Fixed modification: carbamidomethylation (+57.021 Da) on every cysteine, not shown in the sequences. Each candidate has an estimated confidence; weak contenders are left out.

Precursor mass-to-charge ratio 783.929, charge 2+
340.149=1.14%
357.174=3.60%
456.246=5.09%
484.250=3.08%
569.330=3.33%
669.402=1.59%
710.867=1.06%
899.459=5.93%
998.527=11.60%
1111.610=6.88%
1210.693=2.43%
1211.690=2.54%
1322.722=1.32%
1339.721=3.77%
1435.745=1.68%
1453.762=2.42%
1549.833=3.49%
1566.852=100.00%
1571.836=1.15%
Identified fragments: 484.25 = y4; 899.46 = y7; 998.53 = y8; 1111.61 = y9; 1339.72 = y11; 1453.76 = y12; 357.17 = b3; 456.25 = b4; 569.33 = b5; 1435.75 = y12-H2O; 340.15 = b3-NH3; 1566.85 = p
Best match: LNEVIVNK(hib)SHEAK
Certainty: 85%
Also possible: anything else - 15%
Formula: C68H115N19O23
Matched intensity: 92%
Bonds covered: 7 of 12
Order not fixed by the main ion series: N7-S9, H10-K13

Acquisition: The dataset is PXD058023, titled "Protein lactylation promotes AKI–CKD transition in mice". Taxon: Mus musculus. The sample: material: kidney. Protease for the digest: trypsin. Data were collected on timsTOF Pro. These are deconvoluted peaks, so an ion of higher charge, the precursor included, can appear at its 1+ m/z.